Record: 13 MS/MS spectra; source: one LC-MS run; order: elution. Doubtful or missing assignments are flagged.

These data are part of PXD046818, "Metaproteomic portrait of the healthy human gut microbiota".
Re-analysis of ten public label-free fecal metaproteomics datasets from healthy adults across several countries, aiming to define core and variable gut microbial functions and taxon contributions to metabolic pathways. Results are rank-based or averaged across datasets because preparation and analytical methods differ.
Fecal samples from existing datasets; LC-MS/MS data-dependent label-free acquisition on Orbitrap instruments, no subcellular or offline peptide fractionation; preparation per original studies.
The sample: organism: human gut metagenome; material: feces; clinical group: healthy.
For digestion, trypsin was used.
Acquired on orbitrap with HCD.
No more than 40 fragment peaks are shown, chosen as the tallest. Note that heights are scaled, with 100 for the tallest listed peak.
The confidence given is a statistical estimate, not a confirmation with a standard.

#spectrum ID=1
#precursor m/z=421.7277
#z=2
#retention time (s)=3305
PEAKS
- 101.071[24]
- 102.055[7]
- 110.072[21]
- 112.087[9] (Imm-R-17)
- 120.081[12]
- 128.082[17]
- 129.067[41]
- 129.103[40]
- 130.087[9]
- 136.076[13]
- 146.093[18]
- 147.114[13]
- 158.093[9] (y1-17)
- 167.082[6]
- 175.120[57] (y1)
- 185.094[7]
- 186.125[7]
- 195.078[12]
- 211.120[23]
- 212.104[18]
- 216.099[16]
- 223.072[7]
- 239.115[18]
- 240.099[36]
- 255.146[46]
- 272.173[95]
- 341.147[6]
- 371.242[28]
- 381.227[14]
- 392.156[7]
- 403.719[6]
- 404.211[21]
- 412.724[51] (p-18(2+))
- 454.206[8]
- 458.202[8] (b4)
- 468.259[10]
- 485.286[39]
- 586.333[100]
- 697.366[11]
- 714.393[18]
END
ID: RDDAPLR 0.60; else QQSPGLGR 0.20
More than one peptide fits the precursor and some of the fragments.

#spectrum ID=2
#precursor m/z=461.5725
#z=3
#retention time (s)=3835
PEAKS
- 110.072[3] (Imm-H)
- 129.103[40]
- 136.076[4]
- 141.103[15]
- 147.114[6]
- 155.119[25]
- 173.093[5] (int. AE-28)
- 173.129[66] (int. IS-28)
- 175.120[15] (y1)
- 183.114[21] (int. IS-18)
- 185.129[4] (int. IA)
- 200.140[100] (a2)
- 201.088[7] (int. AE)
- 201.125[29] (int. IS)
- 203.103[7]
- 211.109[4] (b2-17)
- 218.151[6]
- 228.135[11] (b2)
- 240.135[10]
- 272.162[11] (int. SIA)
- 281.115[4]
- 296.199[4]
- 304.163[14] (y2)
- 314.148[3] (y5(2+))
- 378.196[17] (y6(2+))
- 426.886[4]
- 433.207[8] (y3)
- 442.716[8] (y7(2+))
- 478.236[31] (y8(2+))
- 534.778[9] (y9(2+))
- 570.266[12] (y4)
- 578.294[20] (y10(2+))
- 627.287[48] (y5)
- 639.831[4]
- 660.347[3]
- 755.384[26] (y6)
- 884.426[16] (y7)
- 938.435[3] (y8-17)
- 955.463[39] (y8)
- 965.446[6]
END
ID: NISIAEKGHEER 0.99

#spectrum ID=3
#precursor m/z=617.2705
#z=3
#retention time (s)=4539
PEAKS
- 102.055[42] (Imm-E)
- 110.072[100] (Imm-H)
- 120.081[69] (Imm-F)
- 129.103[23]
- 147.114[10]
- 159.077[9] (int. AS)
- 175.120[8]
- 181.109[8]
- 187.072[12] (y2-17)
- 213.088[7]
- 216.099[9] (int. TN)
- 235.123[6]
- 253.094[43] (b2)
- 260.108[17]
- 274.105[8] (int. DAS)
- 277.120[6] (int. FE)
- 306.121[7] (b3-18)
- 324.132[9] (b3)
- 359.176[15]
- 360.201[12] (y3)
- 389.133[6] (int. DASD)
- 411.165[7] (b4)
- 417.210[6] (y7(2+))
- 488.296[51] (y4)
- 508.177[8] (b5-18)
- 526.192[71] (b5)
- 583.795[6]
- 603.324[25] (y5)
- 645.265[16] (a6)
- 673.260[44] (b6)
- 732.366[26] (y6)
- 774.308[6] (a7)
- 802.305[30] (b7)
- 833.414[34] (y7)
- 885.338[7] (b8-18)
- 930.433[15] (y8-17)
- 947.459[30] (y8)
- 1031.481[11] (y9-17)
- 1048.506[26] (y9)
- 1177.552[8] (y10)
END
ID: HDASDFETNTEDKRQG 0.99

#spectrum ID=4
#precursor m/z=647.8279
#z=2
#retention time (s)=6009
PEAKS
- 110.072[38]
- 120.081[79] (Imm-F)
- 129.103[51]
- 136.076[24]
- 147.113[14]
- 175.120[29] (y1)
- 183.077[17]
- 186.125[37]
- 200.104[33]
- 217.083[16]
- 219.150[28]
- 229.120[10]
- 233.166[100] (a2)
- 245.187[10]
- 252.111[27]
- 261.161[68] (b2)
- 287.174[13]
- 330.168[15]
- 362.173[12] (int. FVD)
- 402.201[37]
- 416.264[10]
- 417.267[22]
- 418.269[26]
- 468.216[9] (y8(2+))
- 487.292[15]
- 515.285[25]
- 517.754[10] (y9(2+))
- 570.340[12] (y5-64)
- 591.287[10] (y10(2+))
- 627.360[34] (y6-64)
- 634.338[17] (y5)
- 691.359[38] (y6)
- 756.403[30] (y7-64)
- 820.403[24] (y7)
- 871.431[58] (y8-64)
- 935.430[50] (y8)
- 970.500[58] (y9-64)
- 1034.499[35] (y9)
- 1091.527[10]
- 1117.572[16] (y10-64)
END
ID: IFVDEGPSM[+15.9949]KR 0.99

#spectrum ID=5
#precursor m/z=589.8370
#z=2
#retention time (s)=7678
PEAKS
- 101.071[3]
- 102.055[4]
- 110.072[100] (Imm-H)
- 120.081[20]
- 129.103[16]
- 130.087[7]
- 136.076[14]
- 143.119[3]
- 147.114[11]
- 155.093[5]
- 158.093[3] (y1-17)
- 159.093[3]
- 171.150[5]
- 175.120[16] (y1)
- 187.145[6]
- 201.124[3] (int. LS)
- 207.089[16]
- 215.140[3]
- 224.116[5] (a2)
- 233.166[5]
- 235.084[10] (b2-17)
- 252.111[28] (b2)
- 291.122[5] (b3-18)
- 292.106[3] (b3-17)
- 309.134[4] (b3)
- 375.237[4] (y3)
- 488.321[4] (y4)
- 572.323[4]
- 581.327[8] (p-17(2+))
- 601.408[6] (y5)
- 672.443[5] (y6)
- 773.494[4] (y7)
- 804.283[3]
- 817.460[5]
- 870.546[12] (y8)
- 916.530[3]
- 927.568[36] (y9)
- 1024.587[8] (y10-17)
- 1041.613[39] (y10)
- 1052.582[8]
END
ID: HNGPTALILSR 0.99

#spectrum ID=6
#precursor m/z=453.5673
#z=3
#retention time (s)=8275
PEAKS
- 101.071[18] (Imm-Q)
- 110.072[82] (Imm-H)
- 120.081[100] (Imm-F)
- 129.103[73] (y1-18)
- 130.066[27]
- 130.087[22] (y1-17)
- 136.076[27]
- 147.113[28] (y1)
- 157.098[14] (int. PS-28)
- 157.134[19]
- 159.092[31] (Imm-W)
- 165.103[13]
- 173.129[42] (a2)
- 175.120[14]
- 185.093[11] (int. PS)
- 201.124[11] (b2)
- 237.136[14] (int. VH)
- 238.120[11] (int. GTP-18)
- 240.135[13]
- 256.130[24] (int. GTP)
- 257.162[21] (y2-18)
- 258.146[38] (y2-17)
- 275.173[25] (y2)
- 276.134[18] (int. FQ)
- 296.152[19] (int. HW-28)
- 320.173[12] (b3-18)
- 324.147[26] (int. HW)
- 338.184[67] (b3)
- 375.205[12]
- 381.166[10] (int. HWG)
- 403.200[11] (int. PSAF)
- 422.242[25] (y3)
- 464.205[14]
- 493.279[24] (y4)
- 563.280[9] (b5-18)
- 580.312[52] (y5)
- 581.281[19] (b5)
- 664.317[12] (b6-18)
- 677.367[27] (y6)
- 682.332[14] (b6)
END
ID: TVHWGTPSAFQK 0.99

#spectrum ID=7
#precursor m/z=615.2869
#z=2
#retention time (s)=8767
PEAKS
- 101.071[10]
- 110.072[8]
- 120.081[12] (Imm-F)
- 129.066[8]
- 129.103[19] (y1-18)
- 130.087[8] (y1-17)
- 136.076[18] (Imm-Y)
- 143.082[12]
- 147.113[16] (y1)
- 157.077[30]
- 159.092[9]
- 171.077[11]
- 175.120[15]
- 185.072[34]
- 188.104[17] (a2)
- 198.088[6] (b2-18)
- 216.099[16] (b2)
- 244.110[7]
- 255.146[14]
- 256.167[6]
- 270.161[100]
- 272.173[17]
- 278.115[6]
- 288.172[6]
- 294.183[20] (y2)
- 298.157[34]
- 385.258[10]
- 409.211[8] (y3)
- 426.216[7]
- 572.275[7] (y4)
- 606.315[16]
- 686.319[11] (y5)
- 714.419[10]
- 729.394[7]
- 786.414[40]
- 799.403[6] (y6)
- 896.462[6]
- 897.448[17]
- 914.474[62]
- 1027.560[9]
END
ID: NTNTLNYDFK 0.90

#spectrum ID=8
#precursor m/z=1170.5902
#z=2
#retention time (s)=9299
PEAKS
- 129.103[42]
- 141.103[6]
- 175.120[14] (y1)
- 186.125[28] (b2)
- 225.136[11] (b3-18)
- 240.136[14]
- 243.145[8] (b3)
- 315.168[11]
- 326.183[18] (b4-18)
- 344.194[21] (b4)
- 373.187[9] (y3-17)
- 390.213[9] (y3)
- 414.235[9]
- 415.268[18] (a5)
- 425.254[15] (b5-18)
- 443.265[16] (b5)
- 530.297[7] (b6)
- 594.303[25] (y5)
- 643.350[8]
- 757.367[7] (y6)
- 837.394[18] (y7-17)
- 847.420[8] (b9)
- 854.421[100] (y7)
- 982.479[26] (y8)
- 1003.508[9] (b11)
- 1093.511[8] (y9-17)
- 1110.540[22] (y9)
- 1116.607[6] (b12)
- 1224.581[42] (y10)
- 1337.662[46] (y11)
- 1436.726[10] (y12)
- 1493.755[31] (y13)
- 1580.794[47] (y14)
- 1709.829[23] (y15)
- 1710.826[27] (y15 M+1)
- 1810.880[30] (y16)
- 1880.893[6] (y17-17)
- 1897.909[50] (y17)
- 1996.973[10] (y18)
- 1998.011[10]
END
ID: GKGTVSTESGVLNQQPYGFNTR 0.99

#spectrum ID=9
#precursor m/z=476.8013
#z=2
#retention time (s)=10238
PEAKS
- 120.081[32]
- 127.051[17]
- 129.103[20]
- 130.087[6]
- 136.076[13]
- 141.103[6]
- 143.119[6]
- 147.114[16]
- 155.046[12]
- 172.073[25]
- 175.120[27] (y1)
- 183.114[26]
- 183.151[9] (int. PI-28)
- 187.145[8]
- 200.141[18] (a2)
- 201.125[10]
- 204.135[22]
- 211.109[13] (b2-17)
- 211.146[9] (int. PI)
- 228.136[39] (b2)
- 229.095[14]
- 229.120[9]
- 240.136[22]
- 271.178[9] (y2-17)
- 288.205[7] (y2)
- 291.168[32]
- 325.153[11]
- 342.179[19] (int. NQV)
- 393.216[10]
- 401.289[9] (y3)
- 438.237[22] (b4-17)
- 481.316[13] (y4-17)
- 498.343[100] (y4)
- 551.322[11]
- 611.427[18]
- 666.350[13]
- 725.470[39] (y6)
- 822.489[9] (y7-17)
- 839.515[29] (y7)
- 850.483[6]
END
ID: LNQVPILR 0.99

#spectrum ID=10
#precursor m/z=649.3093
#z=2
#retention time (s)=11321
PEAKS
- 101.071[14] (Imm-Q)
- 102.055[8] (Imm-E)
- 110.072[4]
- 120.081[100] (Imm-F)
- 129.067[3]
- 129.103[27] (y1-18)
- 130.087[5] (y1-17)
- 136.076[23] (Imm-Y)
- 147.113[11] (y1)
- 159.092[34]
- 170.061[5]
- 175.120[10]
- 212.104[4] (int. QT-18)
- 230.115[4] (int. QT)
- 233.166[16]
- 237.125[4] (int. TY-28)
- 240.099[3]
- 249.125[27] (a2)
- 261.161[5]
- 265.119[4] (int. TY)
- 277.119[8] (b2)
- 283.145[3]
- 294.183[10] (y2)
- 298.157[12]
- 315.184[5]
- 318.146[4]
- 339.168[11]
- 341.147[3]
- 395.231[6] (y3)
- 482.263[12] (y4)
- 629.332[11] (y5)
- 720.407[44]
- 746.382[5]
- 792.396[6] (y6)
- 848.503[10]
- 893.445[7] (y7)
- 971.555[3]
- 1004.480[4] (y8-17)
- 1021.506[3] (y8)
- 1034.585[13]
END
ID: FEQTYFSTFK 0.99

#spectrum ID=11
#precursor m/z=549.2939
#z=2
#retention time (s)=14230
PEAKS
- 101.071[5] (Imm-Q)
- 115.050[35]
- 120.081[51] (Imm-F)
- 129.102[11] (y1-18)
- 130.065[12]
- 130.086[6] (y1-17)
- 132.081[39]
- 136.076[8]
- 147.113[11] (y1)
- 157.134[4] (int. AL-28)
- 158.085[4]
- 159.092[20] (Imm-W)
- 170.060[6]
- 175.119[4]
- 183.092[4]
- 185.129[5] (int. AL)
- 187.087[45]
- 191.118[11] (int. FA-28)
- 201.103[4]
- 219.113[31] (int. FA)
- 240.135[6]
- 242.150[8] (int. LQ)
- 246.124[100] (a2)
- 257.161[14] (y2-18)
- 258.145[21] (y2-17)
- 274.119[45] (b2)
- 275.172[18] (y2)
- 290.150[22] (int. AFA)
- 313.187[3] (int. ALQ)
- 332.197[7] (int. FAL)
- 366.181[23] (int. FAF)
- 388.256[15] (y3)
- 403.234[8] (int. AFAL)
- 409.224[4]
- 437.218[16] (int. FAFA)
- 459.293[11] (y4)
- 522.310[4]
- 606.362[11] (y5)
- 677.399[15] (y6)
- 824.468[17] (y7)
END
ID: SWFAFALQK 0.99

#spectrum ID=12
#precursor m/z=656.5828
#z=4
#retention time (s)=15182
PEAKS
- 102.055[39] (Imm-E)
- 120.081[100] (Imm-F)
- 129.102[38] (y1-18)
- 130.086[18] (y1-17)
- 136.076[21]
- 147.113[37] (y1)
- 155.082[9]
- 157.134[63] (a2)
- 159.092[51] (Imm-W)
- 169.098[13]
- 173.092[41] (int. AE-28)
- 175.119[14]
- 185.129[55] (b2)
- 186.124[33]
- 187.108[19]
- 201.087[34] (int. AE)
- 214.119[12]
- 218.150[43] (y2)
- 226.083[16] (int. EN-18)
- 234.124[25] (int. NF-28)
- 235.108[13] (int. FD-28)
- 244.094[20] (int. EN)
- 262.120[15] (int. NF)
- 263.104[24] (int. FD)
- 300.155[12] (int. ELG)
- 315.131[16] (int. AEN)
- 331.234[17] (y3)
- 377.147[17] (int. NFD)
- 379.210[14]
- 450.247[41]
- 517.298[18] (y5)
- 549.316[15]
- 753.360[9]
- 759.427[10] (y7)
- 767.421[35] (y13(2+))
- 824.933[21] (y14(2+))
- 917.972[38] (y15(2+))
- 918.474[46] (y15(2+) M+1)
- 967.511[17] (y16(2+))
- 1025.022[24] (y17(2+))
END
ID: IAENFDVWDFRLDKDELGEIAK 0.99

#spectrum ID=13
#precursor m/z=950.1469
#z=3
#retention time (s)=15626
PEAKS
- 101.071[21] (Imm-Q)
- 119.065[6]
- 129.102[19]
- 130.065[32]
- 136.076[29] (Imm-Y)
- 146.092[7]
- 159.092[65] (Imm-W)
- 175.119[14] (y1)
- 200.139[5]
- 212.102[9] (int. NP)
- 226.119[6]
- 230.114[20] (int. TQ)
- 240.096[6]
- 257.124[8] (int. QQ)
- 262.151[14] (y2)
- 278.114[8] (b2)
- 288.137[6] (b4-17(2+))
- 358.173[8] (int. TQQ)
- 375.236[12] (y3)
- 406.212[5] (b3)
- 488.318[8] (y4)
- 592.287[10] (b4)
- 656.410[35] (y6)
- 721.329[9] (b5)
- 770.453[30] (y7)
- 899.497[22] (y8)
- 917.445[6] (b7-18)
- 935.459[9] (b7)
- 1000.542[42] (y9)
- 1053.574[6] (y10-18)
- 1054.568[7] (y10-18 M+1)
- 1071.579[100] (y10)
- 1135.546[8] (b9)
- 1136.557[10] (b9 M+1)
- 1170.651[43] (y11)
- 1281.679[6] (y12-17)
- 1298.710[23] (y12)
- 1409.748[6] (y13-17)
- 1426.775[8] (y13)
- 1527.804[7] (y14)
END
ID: YNKWETIEAWTQQVATENPALISR 0.99